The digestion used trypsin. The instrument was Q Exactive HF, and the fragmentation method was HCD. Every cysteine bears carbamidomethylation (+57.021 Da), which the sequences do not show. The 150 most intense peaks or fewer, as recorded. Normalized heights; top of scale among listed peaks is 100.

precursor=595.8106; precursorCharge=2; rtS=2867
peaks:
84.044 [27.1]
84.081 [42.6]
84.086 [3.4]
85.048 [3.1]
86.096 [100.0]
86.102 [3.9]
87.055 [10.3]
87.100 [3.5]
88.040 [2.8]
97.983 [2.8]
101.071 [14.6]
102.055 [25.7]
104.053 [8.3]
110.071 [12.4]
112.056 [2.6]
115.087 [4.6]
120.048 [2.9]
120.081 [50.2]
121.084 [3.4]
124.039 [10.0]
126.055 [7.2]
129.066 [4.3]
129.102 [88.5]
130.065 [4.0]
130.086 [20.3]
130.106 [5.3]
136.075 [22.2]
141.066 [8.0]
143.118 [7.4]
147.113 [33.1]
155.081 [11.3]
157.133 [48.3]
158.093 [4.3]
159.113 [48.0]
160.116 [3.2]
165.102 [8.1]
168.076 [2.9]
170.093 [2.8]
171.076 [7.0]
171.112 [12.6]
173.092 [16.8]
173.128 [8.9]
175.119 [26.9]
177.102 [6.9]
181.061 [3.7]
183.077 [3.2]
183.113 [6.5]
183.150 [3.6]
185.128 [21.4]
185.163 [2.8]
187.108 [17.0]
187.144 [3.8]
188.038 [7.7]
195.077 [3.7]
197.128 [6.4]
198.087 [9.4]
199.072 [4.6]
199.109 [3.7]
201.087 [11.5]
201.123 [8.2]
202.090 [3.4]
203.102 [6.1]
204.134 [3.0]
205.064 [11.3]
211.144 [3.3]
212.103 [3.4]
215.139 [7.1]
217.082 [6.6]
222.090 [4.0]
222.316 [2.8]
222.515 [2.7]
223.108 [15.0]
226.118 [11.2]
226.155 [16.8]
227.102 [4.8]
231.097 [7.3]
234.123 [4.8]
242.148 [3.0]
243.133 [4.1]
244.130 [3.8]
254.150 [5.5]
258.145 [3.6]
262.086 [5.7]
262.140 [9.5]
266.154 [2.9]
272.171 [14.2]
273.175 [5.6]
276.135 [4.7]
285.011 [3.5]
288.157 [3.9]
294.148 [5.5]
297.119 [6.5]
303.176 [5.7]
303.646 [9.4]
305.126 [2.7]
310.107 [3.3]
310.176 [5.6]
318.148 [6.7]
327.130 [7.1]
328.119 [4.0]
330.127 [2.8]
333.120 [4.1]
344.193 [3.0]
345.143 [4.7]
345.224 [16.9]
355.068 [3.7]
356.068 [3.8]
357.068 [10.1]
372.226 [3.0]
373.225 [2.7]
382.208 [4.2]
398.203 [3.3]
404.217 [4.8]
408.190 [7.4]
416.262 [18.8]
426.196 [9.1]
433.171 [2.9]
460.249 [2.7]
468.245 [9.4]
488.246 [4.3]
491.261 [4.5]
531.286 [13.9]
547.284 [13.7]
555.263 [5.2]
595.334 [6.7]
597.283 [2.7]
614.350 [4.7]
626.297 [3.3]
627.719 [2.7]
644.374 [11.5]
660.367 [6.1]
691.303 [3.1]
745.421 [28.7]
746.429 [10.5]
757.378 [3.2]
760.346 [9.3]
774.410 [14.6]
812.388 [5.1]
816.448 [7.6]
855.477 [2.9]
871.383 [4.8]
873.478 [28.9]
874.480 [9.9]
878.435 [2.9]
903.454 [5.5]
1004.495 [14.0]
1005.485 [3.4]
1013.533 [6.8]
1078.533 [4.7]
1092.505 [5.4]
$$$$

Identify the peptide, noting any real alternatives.
IGM[+15.9949]GATLDIQR
Reliability: 99%

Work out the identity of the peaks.
86.096,imm(L/I)
873.478,y8
745.421,y6
84.044,imm(Q-NH3)
175.119,y1
416.262,y3
101.071,imm(Q)
531.286,y4
171.112,b2
644.374,y5
746.429,y6 iso1
874.480,y8 iso1
104.053,imm(M)
816.448,y7
143.118,a2
1013.533,y10-CH4SO
318.148,b3
262.086,internal GM[+15.9949]G
303.176,y2
254.150,b3-CH4SO
158.093,y1-NH3
382.208,b5-CH4SO
333.120,internal GM[+15.9949]GA
87.100,imm(L/I) iso1
85.048,imm(Q-NH3) iso1
855.477,y8-H2O
88.040,imm(D)
Probable second peptide in the scan: SVTENLSDGLR [z=2] - b2 187.108, b3 288.157, y3 345.224, y4 460.249, y5 547.284, y6 660.367, y7 774.410, y8 903.454, y9 1004.495